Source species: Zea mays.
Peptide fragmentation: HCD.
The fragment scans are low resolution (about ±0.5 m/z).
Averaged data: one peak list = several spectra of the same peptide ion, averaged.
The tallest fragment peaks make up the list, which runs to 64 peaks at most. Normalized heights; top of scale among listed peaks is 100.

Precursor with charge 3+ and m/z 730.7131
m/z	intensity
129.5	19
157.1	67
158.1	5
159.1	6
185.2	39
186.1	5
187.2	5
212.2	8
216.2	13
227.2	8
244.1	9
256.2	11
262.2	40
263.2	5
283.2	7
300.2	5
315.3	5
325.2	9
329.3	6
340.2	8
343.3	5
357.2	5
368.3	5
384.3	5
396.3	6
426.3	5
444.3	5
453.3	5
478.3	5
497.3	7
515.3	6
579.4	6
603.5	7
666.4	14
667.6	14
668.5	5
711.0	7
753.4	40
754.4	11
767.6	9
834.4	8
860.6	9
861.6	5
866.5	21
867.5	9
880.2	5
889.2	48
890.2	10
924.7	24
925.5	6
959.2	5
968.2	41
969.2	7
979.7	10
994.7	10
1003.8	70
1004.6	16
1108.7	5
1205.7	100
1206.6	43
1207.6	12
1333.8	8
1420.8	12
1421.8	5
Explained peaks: 262.2 (y2) | 478.3 (y4) | 579.4 (y5) | 666.4 (y6) | 753.4 (y7) | 866.5 (y8) | 979.7 (y9) | 1108.7 (y10) | 1205.7 (y11) | 603.5 (y11^2) | 1333.8 (y12) | 667.6 (y12^2) | 1420.8 (y13) | 767.6 (y14^2) | 860.6 (y16^2) | 889.2 (y17^2) | 924.7 (y18^2) | 968.2 (y19^2) | 1003.8 (y20^2) | 185.2 (b2) | 256.2 (b3) | 343.3 (b4) | 244.1 (y2-H2O) | 959.2 (y19-H2O^2) | 994.7 (y20-H2O^2) | 325.2 (b4-H2O) | 396.3 (b5-H2O) | 453.3 (b6-H2O) | 315.3 (a4) | 157.1 (y1-H2O or a2) | 754.4 (y7 isotope) | 867.5 (y8 isotope) | 1206.6 (y11 isotope) | 1421.8 (y13 isotope)
Call: AIASAGGELSKPEILSSTTDSR [almost certain, 99%]
PTMs: none; Monoisotopic mass: 2189.1176 Da; Matched intensity: 77%